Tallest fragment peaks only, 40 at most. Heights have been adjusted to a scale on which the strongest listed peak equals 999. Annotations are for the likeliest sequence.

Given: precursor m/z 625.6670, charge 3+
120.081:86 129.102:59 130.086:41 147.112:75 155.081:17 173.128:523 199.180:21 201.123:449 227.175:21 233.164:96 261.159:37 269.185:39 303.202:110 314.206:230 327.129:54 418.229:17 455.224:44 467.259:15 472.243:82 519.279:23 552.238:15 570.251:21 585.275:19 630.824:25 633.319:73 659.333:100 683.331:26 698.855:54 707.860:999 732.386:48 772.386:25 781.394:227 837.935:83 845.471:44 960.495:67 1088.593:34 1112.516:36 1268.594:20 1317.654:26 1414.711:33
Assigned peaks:
m/z 147.112: y1
m/z 303.202: y3
m/z 418.229: y4
m/z 519.279: y5
m/z 633.319: y6
m/z 732.386: y7
m/z 845.471: y8
m/z 960.495: y9
m/z 1088.593: y10
m/z 630.824: y12^2
m/z 1317.654: y13
m/z 659.333: y13^2
m/z 1414.711: y14
m/z 707.860: y14^2
m/z 781.394: y15^2
m/z 837.935: y16^2
m/z 201.123: b2
m/z 314.206: b3
m/z 129.102: y1-H2O
m/z 130.086: y1-NH3
m/z 472.243: y9-NH3^2
m/z 698.855: y14-H2O^2
m/z 772.386: y15-H2O^2
m/z 173.128: a2
m/z 155.081: internal PG
m/z 199.180: internal LL-CO
m/z 227.175: internal LL
m/z 233.164: internal LF-CO
m/z 261.159: internal LF
m/z 327.129: internal PGGD
m/z 455.224: internal PGGDK
m/z 570.251: internal PGGDKD
m/z 120.081: F immonium
Peptide: SLLFPGGDKDLVNTDGVK
Probability correct: 0.99
Modified residues: none; Matched intensity: 96%; Backbone bonds with an ion: 14 of 17; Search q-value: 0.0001

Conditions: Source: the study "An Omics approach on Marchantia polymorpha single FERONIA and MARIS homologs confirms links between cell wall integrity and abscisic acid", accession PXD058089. Source organism: Marchantia polymorpha. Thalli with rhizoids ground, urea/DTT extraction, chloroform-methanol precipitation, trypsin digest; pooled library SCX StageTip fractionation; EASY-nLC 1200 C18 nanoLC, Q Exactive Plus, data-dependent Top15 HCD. Experimental condition: run type: fraction series; material: thallus with rhizoids; pooled conditions: Tak-1, Tak-2, Mpfer-1, Mpmri-1; extract: strong cation exchange fractionation; fraction: SCX fraction 6. Peptides were generated by digestion with trypsin. Which instrument and fragmentation? Q Exactive Plus and HCD.